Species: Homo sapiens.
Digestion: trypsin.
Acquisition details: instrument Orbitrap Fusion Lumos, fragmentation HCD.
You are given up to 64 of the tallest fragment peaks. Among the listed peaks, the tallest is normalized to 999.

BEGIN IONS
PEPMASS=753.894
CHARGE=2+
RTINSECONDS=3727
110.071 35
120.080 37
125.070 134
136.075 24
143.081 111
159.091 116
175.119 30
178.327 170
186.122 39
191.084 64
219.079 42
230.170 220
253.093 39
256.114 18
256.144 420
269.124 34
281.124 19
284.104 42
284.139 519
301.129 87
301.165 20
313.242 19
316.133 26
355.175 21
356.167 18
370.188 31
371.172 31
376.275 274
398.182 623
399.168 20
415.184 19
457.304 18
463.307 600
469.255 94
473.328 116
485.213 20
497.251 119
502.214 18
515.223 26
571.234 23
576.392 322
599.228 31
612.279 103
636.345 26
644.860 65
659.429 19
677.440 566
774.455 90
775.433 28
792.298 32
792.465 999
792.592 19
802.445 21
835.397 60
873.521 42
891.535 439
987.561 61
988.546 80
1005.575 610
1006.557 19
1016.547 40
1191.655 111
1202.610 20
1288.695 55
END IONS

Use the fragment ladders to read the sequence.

A precursor at m/z 753.894 with charge 2+ means a neutral mass of 1505.773 Da.

Take water plus a proton (19.018) as the start and read the y series from the C-terminus:
y1 376.275: +357.257 = K(+229.16)
y2 463.307: +87.032 = S
y3 576.392: +113.085 = L/I
y4 677.440: +101.048 = T
y5 792.465: +115.025 = D
y6 891.535: +99.070 = V
y7 1005.575: +114.040 = N
y8 1191.655: +186.080 = W
Remaining mass between the last y ion and MH+: 315.13 = tentatively E + W, order unknown

Start at 1.007 (a proton) and follow the b series from the N-terminus:
b2 219.079: +218.072 = tentatively A + M(+15.99), or M + S, order unknown
b3 316.133: +97.054 = P
b4 502.214: +186.081 = W

Together the steps give <218.072>PWNVDTLSK(tmt), with each open stretch written as its mass. I and L are not distinguished.

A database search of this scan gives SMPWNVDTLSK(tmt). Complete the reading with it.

- SM: calculated 218.073, observed 218.072
Its calculated mass is 1505.775 Da, and the precursor gives 1505.773.

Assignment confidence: 99%
What each peak is: 159.09 -> immonium W | 191.08 -> a2 | 219.08 -> b2 | 230.17 -> tag ion | 256.14 -> PW-CO internal | 284.14 -> PW internal | 301.13 -> WN internal | 316.13 -> b3 | 376.28 -> y1 | 398.18 -> PWN internal | 463.31 -> y2 | 497.25 -> PWNV internal | 502.21 -> b4 | 515.22 -> WNVD internal | 576.39 -> y3 | 599.23 -> b5-NH3 | 612.28 -> PWNVD internal | 636.35 -> y9-NH3^2 | 644.86 -> y9^2 | 659.43 -> y4-H2O | 677.44 -> y4 | 774.46 -> y5-H2O | 775.43 -> y5-NH3 | 792.47 -> y5 | 873.52 -> y6-H2O | 891.54 -> y6 | 987.56 -> y7-H2O | 988.55 -> y7-NH3 | 1005.58 -> y7 | 1191.66 -> y8